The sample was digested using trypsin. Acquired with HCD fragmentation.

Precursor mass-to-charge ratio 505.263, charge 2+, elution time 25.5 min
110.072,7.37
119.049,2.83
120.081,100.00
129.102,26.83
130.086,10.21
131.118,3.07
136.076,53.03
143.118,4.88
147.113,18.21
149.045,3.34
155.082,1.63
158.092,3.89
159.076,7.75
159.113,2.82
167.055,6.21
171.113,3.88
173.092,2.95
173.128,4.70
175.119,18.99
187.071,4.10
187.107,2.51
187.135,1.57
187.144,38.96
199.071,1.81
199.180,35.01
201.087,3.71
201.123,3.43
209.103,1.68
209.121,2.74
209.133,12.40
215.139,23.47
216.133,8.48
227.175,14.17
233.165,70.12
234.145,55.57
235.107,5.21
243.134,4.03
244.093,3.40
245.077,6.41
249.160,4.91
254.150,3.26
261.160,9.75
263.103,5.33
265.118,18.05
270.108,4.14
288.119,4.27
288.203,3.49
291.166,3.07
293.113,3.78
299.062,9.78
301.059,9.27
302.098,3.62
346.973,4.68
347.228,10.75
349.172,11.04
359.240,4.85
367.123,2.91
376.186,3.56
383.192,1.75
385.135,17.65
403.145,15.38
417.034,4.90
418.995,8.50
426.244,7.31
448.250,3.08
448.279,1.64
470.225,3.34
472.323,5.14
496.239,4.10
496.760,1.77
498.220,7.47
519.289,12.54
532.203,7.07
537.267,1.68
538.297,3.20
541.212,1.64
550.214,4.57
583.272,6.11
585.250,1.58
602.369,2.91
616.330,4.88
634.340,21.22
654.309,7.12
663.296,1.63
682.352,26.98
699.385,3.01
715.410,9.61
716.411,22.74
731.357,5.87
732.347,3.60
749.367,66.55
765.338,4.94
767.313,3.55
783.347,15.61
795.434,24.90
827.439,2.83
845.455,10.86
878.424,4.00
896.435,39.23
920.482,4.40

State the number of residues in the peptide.
It contains 9 residues.

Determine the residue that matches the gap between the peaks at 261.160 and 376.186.
They sit 115.026 apart, and that matches aspartate (D) (residue mass 115.027).

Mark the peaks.
- 147.113: y1 +K
- 234.145: y2 +S
- 347.228: y3 +I
- 448.279: y4 +T
- 634.340: y6 +EG
- 749.367: y7 +D
- 896.435: y8 +F
- 261.160: b2 +LF
- 376.186: b3 +D
- 663.296: b6 +EGT
- 129.102: y1-H2O
- 130.086: y1-NH3
- 216.133: y2-H2O
- 616.330: y6-H2O
- 731.357: y7-H2O
- 732.347: y7-NH3
- 878.424: y8-H2O
- 233.165: a2
- 270.108: internal-EGT-H2O
- 288.119: internal-EGT
- 302.098: internal-DEG
- 403.145: internal-DEGT
- 120.081: F immonium

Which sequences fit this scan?
LFDEGTISK
Reliability: 0.99

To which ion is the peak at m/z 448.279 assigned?
m/z 448.279 is labelled y4, which refers to the last 4 residues (TISK), charge 1+.

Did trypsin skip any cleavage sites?
None present.